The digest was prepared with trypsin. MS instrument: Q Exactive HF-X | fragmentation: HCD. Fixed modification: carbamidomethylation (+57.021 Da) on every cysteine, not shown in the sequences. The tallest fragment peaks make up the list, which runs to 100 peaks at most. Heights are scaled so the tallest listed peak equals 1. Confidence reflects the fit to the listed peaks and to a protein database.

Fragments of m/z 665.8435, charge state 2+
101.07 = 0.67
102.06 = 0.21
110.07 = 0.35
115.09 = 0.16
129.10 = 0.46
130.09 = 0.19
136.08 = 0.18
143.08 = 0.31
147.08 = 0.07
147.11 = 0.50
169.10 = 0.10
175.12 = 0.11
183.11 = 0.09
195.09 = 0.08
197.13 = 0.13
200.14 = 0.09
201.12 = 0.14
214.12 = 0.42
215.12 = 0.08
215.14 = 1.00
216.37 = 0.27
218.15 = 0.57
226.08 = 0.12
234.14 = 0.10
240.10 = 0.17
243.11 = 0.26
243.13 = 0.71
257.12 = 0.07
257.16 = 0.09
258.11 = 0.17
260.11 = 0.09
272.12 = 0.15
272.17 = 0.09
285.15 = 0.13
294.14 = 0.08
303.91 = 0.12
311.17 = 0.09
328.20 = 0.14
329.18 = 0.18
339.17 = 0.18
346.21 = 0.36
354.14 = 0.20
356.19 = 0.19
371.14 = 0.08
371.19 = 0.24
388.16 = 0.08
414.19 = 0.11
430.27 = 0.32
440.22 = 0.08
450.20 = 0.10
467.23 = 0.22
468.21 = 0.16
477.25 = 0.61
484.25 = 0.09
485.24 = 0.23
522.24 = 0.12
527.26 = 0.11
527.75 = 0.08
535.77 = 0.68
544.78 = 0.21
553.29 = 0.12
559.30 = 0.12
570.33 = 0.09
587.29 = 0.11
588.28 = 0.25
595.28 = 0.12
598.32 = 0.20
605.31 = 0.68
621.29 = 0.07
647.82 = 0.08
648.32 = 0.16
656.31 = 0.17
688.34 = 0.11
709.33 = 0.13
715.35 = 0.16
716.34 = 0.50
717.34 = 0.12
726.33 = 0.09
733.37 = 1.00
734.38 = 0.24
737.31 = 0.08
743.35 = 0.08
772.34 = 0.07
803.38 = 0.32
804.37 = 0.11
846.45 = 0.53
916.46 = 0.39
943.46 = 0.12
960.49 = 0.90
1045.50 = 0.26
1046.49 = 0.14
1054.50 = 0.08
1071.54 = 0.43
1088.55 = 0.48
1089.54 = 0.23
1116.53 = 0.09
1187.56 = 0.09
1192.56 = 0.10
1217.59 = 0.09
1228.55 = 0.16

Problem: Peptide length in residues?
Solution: It has 11 residues.

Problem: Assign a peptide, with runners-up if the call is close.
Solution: LEQNLQQMQAK
Confidence: high, 99%
Competing matches: -

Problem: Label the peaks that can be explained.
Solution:
215.14: a2
733.37: y6
960.49: y8
243.13: b2
605.31: y5
101.07: imm Q
477.25: y4
218.15: y2
846.45: y7
716.34: y6-NH3
147.11: y1
1088.55: y9
129.10: y1-H2O
1071.54: y9-NH3
346.21: y3
243.11: int(QN)
588.28: y5-NH3
371.19: b3
485.24: b4
467.23: b4-H2O
544.78: y9++
102.06: imm E
598.32: b5
356.19: int(QNL)
130.09: y1-NH3
329.18: y3-NH3
258.11: int(EQ)
240.10: int(EQ-H2O)
468.21: b4-NH3
201.12: y2-NH3
328.20: y3-H2O
943.46: y8-NH3
1217.59: y10
260.11: int(QM)
570.33: a5
200.14: y2-H2O
388.16: int(QQM)
257.12: int(QQ)

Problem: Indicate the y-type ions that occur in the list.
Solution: y1, y2, y3, y4, y5, y6, y7, y8, y9 and y10.